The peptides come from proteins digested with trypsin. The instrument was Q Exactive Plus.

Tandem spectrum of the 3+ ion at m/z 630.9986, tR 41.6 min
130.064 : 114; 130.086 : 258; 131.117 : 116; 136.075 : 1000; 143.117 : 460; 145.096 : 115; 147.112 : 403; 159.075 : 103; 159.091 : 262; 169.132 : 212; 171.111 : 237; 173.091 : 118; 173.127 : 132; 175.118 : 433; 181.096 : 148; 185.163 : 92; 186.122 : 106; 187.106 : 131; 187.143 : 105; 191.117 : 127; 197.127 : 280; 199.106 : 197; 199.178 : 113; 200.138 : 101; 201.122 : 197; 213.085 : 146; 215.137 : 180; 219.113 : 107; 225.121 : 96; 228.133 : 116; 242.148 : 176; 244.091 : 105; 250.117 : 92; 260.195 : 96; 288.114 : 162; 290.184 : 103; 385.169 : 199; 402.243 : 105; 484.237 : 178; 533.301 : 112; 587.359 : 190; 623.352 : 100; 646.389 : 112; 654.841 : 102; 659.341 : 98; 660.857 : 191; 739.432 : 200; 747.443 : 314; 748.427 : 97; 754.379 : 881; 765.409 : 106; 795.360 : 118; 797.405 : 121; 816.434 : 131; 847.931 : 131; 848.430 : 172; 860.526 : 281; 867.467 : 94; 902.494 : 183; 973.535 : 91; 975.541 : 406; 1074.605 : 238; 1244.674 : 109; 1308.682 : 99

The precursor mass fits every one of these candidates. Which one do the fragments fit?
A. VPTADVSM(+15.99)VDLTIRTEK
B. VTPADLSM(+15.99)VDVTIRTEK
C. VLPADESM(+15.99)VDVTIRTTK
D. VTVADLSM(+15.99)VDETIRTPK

Final answer: A, VPTADVSM(+15.99)VDLTIRTEK. Tally of matched b and y ions: 11 for A, 7 for B, 1 for C and 2 for D.

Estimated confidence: 99%
Annotated peaks:
* 975.54 = y(8)
* 147.11 = y(1)
* 197.13 = b(2)
* 130.09 = y(1)-NH3
* 1074.61 = y(9)
* 169.13 = a(2)
* 385.17 = PTAD internal
* 484.24 = b(5)
* 848.43 = y(15)++ isotope
* 847.93 = y(15)++
* 797.41 = y(14)++
* 646.39 = y(5)
* 533.30 = y(4)
* 1244.67 = y(11)-CH4SO
* 765.41 = y(14)-CH4SO++
* 654.84 = y(11)++
* 1308.68 = y(11)